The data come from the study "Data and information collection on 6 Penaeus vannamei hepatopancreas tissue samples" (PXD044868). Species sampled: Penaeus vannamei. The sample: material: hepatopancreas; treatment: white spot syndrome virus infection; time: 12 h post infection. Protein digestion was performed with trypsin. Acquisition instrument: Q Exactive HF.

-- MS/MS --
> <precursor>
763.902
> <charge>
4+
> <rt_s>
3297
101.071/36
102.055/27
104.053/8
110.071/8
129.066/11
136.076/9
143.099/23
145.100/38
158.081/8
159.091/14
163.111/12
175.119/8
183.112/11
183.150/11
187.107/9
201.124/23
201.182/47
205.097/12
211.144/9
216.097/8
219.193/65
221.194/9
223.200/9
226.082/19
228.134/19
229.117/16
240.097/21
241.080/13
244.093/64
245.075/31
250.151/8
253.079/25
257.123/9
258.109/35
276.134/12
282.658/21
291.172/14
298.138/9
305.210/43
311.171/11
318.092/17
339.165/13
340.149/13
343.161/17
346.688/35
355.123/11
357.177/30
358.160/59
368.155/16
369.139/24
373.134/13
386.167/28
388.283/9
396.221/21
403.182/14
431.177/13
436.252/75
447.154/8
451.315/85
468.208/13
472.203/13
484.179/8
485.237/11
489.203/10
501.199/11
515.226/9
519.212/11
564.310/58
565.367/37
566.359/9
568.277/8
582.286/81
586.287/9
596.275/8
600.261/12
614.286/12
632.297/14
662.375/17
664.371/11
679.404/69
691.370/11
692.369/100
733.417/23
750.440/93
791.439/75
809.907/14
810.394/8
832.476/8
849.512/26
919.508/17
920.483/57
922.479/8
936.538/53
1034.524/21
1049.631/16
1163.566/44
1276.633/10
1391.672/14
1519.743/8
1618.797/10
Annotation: {"y(1) +K[iTRAQ8plex]": 451.315, "y(2) +N": 565.367, "y(3) +N": 679.404, "y(4) +A": 750.440, "y(5) +V": 849.512, "y(6) +S": 936.538, "y(7) +L": 1049.631, "b(1) +[iTRAQ8plex]-M": 436.252, "b(2) +Q": 564.310, "b(3) +Q": 692.369, "b(4) +V": 791.439, "b(5) +E": 920.483, "b(6) +N": 1034.524, "b(7) +E": 1163.566, "b(8) +L": 1276.633, "b(9) +D": 1391.672, "b(10) +Q": 1519.743, "b(11) +V": 1618.797, "y(3)-NH3": 662.375, "y(4)-NH3": 733.417, "y(5)-NH3": 832.476, "y(6)-NH3": 919.508, "a(3)": 664.371, "internal QVE-H2O": 339.165, "internal ELD-H2O": 340.149, "internal VEN": 343.161, "internal ENE-H2O": 355.123, "internal QVE": 357.177, "internal ELD": 358.160, "internal QEQ-H2O": 368.155, "internal ENE": 373.134, "internal QEQ": 386.167, "internal VENE": 472.203, "internal QQVE": 485.237, "imm(Q)": 101.071, "imm(E)": 102.055, "imm(M)": 104.053, "intact tag": 305.210}
Candidate: [iTRAQ8plex]-MQQVENELDQVQEQLSVANNK[iTRAQ8plex]
Probability: 0.99
Competing matches: none close
Calculated mass: 3051.5756 Da; Matched intensity: 54%; Bond coverage: 18 of 20; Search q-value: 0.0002; Protein match: Slow tropomyosin isoform (C7M84_017086, A0A423SL41); Protein's organism: Penaeus vannamei; Order not shown by the fragments: Q12-Q14